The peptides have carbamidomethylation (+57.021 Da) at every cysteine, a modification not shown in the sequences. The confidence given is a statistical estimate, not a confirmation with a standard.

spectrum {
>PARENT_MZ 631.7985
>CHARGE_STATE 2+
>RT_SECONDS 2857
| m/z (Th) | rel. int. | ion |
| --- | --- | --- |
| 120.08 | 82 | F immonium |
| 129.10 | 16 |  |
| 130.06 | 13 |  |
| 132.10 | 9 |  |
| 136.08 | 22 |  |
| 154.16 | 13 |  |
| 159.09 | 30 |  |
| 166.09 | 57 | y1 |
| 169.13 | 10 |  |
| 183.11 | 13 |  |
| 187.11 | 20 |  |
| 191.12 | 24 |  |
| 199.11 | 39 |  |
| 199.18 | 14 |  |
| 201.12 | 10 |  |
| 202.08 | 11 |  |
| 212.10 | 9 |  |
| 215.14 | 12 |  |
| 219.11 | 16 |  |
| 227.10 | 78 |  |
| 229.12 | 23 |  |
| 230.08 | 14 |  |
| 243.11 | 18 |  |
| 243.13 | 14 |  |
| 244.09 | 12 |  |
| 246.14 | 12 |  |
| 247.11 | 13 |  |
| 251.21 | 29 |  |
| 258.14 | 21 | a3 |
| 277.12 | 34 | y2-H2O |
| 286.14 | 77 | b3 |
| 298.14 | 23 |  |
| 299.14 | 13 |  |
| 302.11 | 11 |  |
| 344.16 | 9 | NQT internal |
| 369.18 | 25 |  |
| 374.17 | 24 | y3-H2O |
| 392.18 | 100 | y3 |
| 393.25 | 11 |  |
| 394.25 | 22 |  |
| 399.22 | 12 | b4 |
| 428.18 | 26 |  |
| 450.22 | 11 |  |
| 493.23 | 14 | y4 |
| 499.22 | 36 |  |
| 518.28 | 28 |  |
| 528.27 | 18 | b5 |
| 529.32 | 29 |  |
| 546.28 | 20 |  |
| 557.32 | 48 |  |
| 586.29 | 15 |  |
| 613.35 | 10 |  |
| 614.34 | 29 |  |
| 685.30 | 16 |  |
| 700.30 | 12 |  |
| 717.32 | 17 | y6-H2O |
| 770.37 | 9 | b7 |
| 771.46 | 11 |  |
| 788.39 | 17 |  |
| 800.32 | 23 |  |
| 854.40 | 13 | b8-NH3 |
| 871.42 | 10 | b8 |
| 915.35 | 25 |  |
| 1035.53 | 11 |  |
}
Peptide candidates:
1. DGLLENQTPEF | very high
Theoretical neutral mass: 1261.5826 Da
Precursor error: -0.2 ppm
Explained intensity: 34%
From protein: Fatty acid synthase (FASN, P49327)
Position in protein: 1977-1987
Termini: one end was not made by the enzyme

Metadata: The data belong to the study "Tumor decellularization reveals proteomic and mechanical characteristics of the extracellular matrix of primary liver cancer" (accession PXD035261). This sample is of Homo sapiens origin. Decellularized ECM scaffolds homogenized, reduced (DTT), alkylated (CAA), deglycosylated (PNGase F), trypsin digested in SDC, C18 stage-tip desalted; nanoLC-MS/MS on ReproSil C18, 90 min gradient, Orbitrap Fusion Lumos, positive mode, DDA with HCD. enzyme=trypsin. Recorded with HCD fragmentation (instrument: Orbitrap Fusion Lumos).